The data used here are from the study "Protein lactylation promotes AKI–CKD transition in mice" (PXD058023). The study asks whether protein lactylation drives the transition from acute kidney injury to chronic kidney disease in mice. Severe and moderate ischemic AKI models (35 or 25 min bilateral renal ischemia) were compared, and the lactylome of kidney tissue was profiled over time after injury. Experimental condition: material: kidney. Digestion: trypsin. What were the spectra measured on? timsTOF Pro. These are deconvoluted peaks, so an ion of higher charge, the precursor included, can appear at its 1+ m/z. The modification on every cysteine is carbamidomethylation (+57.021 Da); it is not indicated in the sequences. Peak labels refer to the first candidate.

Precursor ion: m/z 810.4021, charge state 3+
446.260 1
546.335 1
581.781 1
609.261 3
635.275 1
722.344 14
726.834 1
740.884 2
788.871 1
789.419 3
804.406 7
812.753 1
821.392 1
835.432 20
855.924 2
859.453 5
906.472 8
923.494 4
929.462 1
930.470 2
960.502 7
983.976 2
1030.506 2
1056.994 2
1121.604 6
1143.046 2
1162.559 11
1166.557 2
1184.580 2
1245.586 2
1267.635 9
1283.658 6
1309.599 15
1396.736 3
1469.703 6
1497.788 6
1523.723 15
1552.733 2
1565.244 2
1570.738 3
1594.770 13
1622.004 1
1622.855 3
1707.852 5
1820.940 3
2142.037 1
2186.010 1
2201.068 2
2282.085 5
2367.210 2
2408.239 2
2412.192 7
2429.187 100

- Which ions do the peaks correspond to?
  {"446.260": "y4", "859.453": "y8", "960.502": "y9 +T", "1162.559": "y11 +DS", "581.781": "y11++", "1309.599": "y12 +M[+15.9949]", "1523.723": "y13 +K[+86.0368]", "1594.770": "y14 +A", "1707.852": "y15 +I", "1820.940": "y16 +I", "609.261": "b5", "722.344": "b6 +I", "835.432": "b7 +I", "906.472": "b8 +A", "1267.635": "b10 +K[+86.0368]M[+15.9949]", "1469.703": "b12 +DS", "1570.738": "b13 +T", "821.392": "b14++ +A", "1056.994": "b18++", "1030.506": "y10-NH3", "788.871": "y14-H2O++", "726.834": "b12-NH3++", "1552.733": "b13-H2O", "983.976": "b17-NH3++", "804.406": "prec-H2O+++", "2429.187": "prec"}

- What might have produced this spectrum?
  DHENIIIAK[+86.0368]M[+15.9949]DSTANEVEAVK
Probability correct: 0.90